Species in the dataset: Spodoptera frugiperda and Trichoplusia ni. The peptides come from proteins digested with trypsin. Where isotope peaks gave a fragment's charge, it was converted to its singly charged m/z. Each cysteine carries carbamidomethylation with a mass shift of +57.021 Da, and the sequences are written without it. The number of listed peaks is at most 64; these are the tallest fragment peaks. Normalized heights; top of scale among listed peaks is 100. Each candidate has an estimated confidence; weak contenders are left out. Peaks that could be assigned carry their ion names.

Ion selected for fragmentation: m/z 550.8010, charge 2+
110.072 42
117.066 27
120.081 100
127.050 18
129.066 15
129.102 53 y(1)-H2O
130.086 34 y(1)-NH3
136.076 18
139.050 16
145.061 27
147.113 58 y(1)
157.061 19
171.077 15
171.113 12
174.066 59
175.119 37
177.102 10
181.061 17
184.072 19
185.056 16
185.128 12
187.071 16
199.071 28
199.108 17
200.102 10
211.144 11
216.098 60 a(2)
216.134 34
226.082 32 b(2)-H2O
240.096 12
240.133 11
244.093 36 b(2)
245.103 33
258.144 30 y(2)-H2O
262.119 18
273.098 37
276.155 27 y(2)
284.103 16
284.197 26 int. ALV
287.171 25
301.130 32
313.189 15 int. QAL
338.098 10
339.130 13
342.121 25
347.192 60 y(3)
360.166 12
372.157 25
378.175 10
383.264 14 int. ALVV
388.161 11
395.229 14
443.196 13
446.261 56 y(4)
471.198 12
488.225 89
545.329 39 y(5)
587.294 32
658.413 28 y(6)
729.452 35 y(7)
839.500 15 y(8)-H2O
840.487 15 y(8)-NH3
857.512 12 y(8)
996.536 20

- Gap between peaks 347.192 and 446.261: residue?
  With a residue mass of 99.068, valine (V) matches the gap of 99.069.

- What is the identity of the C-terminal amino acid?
  Lysine [K].

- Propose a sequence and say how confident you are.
  NEQALVVAEK
Estimated confidence: firm